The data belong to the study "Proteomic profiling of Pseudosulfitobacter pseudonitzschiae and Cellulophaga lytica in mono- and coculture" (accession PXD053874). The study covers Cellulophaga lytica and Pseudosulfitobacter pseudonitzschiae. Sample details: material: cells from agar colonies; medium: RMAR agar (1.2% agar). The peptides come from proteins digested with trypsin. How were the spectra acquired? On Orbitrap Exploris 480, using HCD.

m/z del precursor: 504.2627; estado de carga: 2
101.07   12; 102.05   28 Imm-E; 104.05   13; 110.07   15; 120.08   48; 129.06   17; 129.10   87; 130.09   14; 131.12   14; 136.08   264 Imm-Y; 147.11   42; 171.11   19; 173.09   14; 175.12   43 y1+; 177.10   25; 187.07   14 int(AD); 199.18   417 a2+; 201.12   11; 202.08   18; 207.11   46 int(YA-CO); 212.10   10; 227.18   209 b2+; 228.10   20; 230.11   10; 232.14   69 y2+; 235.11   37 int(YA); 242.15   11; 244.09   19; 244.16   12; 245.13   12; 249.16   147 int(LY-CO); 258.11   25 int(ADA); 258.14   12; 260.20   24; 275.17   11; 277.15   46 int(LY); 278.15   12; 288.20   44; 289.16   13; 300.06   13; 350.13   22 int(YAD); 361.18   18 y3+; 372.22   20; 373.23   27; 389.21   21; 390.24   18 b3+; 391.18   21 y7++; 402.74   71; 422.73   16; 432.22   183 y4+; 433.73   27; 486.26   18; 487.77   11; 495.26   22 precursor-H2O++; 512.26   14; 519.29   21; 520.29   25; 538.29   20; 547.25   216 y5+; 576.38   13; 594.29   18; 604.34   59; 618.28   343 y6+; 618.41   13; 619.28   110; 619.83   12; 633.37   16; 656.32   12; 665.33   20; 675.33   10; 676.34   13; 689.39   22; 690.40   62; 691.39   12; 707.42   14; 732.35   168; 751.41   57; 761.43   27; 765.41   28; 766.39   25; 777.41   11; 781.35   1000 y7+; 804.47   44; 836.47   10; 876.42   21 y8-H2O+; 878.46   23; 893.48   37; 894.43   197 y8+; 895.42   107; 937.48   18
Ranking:
  ILYADAEGR (99%)
PTMs: none | Calculated monoisotopic mass: 1006.5084 Da | Mass error: +2.5 ppm | Explained intensity: 65% | Source protein: Urocanate hydratase (hutU, F0RD00) | Residues: 504-512 | Taxon: Cellulophaga lytica